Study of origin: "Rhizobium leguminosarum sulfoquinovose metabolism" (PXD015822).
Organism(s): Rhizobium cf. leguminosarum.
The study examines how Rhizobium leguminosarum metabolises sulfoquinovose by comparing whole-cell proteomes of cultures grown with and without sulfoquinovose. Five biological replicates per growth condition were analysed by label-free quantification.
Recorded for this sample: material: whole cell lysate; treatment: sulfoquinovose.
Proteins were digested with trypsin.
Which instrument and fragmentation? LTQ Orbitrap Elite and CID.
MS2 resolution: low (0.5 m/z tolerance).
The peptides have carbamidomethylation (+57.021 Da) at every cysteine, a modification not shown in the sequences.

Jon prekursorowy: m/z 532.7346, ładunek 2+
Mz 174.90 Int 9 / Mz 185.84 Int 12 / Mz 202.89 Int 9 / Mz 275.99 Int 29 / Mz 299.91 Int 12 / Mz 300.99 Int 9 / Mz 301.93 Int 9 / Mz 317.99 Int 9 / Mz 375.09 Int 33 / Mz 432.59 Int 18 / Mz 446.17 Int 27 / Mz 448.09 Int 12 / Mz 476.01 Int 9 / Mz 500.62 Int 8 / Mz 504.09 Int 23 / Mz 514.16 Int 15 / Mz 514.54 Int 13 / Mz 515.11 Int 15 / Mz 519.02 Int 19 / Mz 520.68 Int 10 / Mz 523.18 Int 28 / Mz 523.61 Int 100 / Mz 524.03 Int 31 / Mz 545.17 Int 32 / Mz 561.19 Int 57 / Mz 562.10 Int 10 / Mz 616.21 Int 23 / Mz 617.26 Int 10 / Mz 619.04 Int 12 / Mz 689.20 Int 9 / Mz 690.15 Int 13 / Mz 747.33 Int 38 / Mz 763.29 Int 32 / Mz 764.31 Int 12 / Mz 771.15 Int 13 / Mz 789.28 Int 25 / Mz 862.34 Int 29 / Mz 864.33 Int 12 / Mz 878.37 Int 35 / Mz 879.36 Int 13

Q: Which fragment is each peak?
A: y2 at 275.99, y3 at 375.09, y4 at 446.17, y5 at 561.19, y6 at 747.33, y7 at 862.34, b2 at 202.89, b3 at 317.99, b4 at 504.09, b5 at 619.04, b6 at 690.15, b7 at 789.28, b3-H2O at 299.91, b7-H2O at 771.15, a2 or y1 at 174.90, precursor-H2O^2+ at 523.61, y5 iso1 at 562.10

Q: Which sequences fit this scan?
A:
  DSDWDAVTR, 0.99

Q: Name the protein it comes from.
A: Porin (ropA2, Q52865, Rhizobium leguminosarum), residues 78 to 86; the same sequence is also encoded elsewhere (other genes: 33).